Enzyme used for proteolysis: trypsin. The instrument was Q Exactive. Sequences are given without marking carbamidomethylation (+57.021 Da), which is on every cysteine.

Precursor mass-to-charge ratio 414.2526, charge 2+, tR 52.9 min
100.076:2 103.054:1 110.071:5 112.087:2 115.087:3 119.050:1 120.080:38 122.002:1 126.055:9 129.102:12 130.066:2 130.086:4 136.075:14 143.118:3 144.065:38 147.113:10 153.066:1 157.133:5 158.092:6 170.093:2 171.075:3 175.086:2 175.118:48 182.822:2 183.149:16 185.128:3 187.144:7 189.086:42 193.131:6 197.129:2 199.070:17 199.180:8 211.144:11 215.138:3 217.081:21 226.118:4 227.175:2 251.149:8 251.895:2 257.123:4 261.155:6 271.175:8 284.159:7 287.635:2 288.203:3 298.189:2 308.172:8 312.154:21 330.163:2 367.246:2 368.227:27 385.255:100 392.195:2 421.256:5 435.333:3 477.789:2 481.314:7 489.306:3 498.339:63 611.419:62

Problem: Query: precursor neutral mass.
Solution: Using (m/z − 1.00728) × 2, the mass is 826.491 Da.

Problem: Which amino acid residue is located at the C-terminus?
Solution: That is arginine (R).

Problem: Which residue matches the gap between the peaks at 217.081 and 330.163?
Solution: A residue mass of 113.084, that of leucine or isoleucine (L/I), matches the observed gap of 113.082.

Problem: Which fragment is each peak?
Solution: 385.26 y3; 498.34 y4; 611.42 y5; 175.12 y1; 189.09 a2; 368.23 y3-NH3; 217.08 b2; 312.15 b3-H2O; 199.07 b2-H2O; 183.15 int(LP-CO); 211.14 int(LP); 271.18 y2-NH3; 199.18 int(LL-CO); 481.31 y4-NH3; 187.14 int(TL-CO); 158.09 y1-NH3; 215.14 int(TL); 288.20 y2; 112.09 Imm-R-NH3; 227.18 int(LL); 367.25 y3-H2O; 330.16 b3; 197.13 int(TL-H2O)

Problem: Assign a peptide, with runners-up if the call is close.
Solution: DTLLPLR - 99%

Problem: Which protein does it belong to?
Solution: Alpha-2-macroglobulin domain-containing protein (HMPREF9195_01660, A0AA87NR55, Treponema medium), residues 1865 to 1871.